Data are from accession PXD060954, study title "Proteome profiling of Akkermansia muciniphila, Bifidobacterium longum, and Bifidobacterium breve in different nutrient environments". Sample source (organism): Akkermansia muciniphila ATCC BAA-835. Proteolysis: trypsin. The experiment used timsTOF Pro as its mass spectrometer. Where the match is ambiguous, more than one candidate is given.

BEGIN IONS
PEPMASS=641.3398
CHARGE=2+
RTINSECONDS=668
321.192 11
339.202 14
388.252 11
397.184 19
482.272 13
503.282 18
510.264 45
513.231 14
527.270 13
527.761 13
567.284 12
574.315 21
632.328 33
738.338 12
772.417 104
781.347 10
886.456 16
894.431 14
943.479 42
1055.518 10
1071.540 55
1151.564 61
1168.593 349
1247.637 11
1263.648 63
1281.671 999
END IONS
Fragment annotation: y3+ = 388.252, y4+ = 503.282, y5+ = 574.315, y7+ = 772.417, y8+ = 886.456, y9+ = 943.479, y10+ = 1071.540, y11+ = 1168.593, b3+ = 339.202, b5+ = 510.264, b9+ = 894.431, y10-H2O++ = 527.270, y10-NH3++ = 527.761, y11-NH3+ = 1151.564, b3-H2O+ = 321.192, a5+ = 482.272, precursor-H2O++ = 632.328, precursor+ = 1281.671, int. PQGN = 397.184, int. PTADQ = 513.231
Best hit: LPQGNPTADQLK
Confidence: 99%
Not ruled out: nothing close
Modifications: none
Calculated mass: 1280.6725 Da
Precursor mass error: -5.8 ppm
Intensity explained: 94%
Cleavages seen: 8 of 11
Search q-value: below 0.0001
Protein match: Dihydrodipicolinate synthetase (Amuc_1946, B2UNP3)
Location: 277-288
Protein's organism: Akkermansia muciniphila
Neutral mass: 1280.665 Da